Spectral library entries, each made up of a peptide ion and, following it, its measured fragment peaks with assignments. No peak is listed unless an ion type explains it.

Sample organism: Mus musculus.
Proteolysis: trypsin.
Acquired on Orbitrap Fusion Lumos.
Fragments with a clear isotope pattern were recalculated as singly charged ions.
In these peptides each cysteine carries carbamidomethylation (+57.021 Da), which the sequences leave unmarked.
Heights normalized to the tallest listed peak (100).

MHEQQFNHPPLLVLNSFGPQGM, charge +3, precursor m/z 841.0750
1885.928	41.5 b16
1867.934	47.5 y17
1571.781	81.2 b13
1472.714	100.0 b12
1052.435	48.7 b8
899.946	16.1 b15^2+
680.817	25.9 b11^2+ isotope
680.321	21.7 b11^2+
489.213	25.6 y5
432.192	36.3 y4
415.167	19.8 y4-NH3
398.150	14.4 b3
327.203	26.3 int VLN
283.140	18.5 int GPQ
269.106	35.7 b2
Assignment confidence: secure, 99%

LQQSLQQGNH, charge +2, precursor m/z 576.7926
1022.455	26.3 y9-NH3
911.433	50.8 y8
894.408	98.4 y8-NH3
893.419	33.2 y8-H2O
783.375	73.9 y7
696.343	35.0 y6
583.263	15.8 y5
568.272	18.9 prec-NH3^2+
566.234	45.8 y5-NH3
511.246	28.7 y9-H2O^2+
455.201	28.4 y4
438.174	42.7 y4-NH3
437.192	13.9 y4-H2O
329.183	14.8 int QSL
327.140	39.4 y3
242.150	100.0 b2
225.123	38.0 b2-NH3
156.076	65.3 y1
110.071	16.7 immonium H
Assignment confidence: secure, 99%

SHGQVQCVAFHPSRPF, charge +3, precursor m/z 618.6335
1629.800	24.7 y14
1217.589	13.3 y10
1114.522	9.0 b10
1057.556	11.3 y9
967.439	18.5 b9
958.488	26.5 y8
896.400	8.3 b8
887.460	22.9 y7
870.433	6.6 y7-NH3
797.337	10.2 b7
740.389	26.7 y6
603.326	100.0 y5
506.274	8.7 y4
410.180	8.5 b4
399.172	6.8 b7^2+
341.195	8.5 int PSR
225.098	40.5 b2
207.091	6.4 b2-H2O
197.103	8.2 a2
Assignment confidence: secure, 99%

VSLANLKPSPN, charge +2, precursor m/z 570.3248
1040.581	26.4 y10
1022.567	10.3 y10-H2O
953.548	28.4 y9
840.463	97.1 y8
823.436	14.1 y8-NH3
769.425	84.0 y7
752.401	11.9 y7-NH3
655.384	36.4 y6
542.297	59.2 y5
525.271	10.0 y5-NH3
468.249	11.6 b5-NH3
427.269	9.9 int ANLK
414.200	73.9 y4
412.261	9.6 b8^2+
410.242	11.2 int KPSP
317.146	12.0 y3
300.193	11.9 b3
299.173	34.6 int LAN
282.182	51.7 b3-H2O
272.163	9.3 int SLA
230.114	100.0 y2
187.108	49.9 b2
169.097	11.5 b2-H2O
159.113	22.7 a2
Assignment confidence: secure, 99%